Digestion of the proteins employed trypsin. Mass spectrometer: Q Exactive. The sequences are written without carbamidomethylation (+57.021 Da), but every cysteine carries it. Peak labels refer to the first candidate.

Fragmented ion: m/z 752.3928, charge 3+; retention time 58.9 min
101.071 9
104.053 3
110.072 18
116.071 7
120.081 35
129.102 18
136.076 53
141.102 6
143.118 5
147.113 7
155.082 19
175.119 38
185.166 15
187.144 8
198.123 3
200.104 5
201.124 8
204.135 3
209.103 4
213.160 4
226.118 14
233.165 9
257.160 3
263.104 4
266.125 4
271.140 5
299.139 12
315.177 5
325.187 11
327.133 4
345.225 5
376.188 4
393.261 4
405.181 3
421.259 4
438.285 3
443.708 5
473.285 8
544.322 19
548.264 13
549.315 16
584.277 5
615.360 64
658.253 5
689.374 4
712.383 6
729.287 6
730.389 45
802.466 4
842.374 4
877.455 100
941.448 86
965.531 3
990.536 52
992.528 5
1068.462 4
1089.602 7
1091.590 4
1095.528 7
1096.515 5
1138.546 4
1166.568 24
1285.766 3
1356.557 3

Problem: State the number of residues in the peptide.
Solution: 22 residues in total.

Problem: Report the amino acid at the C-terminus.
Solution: Arginine [R].

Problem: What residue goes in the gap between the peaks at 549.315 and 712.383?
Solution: Gap of 163.068 observed, consistent with residue mass 163.063 for tyrosine (Y).

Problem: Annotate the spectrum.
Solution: 101.071 = immonium Q; 110.072 = immonium H; 120.081 = immonium F; 136.076 = immonium Y; 155.082 = internal PG; 175.119 = y1+; 185.166 = a2+; 200.104 = internal AQ; 209.103 = internal AH; 213.160 = b2+; 226.118 = internal PGA; 257.160 = y2-NH3+; 263.104 = internal FD; 266.125 = internal HQ; 271.140 = internal AAQ; 325.187 = internal PGAV; 327.133 = internal GGDP; 345.225 = y3+; 376.188 = internal IFD; 393.261 = a4+; 405.181 = internal FDAA; 421.259 = b4+; 473.285 = y4+; 544.322 = y5+; 548.264 = b11++; 549.315 = b5+; 615.360 = y6+; 712.383 = b6+; 730.389 = y7+; 877.455 = y8+; 941.448 = b9+; 990.536 = y9+; 1089.602 = y10+; 1095.528 = b11+; 1166.568 = b12+

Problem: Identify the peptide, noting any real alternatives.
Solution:
1) VIAHQYGGDPGAVIFDAAQAVR (99%)

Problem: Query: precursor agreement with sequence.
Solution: Referenced to the computed m/z of 752.3904, the error is +3.1 ppm.